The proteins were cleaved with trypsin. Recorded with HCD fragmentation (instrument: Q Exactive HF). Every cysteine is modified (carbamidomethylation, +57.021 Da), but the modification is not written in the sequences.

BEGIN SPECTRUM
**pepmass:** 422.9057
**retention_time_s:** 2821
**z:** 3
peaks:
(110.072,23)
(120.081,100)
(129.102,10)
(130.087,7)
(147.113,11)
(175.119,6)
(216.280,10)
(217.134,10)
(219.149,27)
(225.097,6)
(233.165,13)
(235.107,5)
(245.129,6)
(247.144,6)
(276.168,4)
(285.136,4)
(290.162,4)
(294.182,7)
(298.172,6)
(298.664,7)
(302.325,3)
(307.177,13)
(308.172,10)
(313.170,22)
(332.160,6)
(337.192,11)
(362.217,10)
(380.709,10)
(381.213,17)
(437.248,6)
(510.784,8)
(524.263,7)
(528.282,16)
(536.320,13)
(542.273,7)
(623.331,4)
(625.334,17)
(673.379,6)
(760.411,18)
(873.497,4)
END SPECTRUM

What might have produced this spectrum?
{"FVFLSHFLTR": 0.99}

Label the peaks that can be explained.
m/z 120.081: imm. F
m/z 219.149: a2
m/z 110.072: imm. H
m/z 760.411: y6
m/z 536.320: y4
m/z 337.192: y5(2+)
m/z 380.709: y6(2+)
m/z 510.784: y8(2+)
m/z 247.144: b2
m/z 673.379: y5
m/z 225.097: internal-SH
m/z 175.119: y1
m/z 437.248: y7(2+)
m/z 285.136: internal-HF
m/z 276.168: y2
m/z 873.497: y7
Probable co-eluting peptide: GLHFSVPFSFK (3+), giving y1 147.113, y2 294.182, b3 308.172, y3 381.213, y4 528.282, b5 542.273, y5 625.334